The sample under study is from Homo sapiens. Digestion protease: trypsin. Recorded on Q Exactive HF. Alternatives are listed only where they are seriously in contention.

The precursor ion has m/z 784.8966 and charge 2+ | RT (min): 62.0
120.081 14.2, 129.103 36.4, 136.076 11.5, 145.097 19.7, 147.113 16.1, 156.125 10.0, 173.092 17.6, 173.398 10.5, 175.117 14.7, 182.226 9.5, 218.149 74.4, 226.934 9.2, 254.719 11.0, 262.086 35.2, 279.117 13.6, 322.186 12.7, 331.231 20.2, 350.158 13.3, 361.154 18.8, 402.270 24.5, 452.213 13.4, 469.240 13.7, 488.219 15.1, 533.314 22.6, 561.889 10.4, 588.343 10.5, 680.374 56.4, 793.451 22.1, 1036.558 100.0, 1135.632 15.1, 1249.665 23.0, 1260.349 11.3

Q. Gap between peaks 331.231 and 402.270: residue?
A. A residue mass of 71.037, that of alanine (A), matches the observed gap of 71.039.

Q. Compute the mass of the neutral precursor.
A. 1567.779 Da, calculated as (m/z − 1.00728) × 2.

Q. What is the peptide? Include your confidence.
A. {"TAM[+15.9949]NVNEIFMAIAK": "very likely", "TSMNVNEIFMAIAK": "long shot"}

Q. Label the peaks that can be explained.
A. 147.113 -> y1, 218.149 -> y2, 331.231 -> y3, 402.270 -> y4, 533.314 -> y5, 680.374 -> y6, 793.451 -> y7, 1036.558 -> y9, 1135.632 -> y10, 1249.665 -> y11, 173.092 -> b2, 129.103 -> y1-H2O, 469.240 -> b5-CH4SO, 145.097 -> a2, 262.086 -> int M[+15.9949]N, 279.117 -> int FM, 361.154 -> int M[+15.9949]NV, 120.081 -> immonium F